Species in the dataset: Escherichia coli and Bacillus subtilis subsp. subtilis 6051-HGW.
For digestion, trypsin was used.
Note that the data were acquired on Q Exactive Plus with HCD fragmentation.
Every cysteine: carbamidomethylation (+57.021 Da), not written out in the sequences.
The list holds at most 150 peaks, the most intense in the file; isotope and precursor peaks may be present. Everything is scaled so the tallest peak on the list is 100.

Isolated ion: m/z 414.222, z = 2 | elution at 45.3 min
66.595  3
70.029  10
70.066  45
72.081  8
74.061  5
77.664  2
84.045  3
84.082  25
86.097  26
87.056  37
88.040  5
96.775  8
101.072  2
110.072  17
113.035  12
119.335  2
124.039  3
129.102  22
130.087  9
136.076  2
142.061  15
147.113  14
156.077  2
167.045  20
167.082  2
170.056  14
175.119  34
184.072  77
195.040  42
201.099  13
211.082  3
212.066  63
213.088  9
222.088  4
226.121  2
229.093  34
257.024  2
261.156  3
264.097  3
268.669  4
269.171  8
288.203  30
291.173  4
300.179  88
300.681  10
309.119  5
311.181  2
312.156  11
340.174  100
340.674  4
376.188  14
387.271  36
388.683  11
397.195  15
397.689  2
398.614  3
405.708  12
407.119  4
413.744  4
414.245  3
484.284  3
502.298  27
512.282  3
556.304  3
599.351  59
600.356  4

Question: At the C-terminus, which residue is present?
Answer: R (arginine).

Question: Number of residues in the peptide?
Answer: Peptide length = 7 residues.

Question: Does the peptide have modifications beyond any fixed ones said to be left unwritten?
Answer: None.

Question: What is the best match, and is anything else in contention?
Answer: NNPDVIR
Confidence in the match: high, 99%
Alternative assignments: none

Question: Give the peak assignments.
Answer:
70.066,P immonium
72.081,V immonium
86.097,L/I immonium
87.056,a1
88.040,D immonium
175.119,y1
201.099,a2
211.082,b2-H2O
212.066,b2-NH3
213.088,int. PD
229.093,b2
288.203,y2
291.173,y5-H2O++
300.179,y5++
300.681,y5++ 13C
309.119,b3-NH3
312.156,int. PDV
387.271,y3
405.708,precursor-NH3++
484.284,y4-H2O
502.298,y4
599.351,y5
600.356,y5 13C

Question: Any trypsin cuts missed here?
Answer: None were missed.

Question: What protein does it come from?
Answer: High-affinity branched-chain amino acid transport ATP-binding protein LivG (livG, P0A9S8, Escherichia coli), residues 243 to 249.

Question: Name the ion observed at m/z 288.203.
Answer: That peak, m/z 288.203, is y2: the last 2 residues (IR), charge 1+.

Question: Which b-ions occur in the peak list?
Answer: b2.